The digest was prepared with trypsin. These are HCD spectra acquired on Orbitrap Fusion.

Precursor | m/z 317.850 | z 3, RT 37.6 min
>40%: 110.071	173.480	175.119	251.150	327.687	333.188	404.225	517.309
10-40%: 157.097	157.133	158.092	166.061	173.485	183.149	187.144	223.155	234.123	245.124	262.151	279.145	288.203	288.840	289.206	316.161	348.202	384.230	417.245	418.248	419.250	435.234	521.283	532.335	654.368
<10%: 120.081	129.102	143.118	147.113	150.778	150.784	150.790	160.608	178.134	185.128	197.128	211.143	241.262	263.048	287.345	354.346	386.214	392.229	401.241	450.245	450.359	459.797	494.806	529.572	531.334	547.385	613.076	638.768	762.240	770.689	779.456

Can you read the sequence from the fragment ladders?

With m/z 317.850 and charge 3+, the precursor has a neutral mass of 950.528 Da.

In the y series, reading runs from the C-terminus and begins at water plus a proton (19.018):
y1 175.119: +156.101 = R
y2 262.151: +87.032 = S
y3 333.188: +71.037 = A
y4 404.225: +71.037 = A
y5 517.309: +113.084 = L/I
y6 654.368: +137.059 = H
Last y ion to MH+: 297.17 = an unread stretch

Reading, N- to C-terminus: {297.17}HLAASR (unresolved stretches are given as masses). Any L could be I.

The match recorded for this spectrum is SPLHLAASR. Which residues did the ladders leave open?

- SPL: calculated 297.169, observed 297.17
Total: 950.530 Da calculated, 950.528 Da from the precursor.

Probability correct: 0.99
Annotation:
110.071 immonium H
157.097 a2
157.133 int. LA-28
158.092 y1-17
175.119 y1
183.149 int. PL-28
185.128 int. LA
211.143 int. PL
223.155 int. LH-28
245.124 y2-17
251.150 int. LH
262.151 y2
288.840 y8^3
316.161 y3-17
327.687 y6^2
333.188 y3
348.202 int. PLH
384.230 y7^2
386.214 y4-18
404.225 y4
435.234 b4
517.309 y5
654.368 y6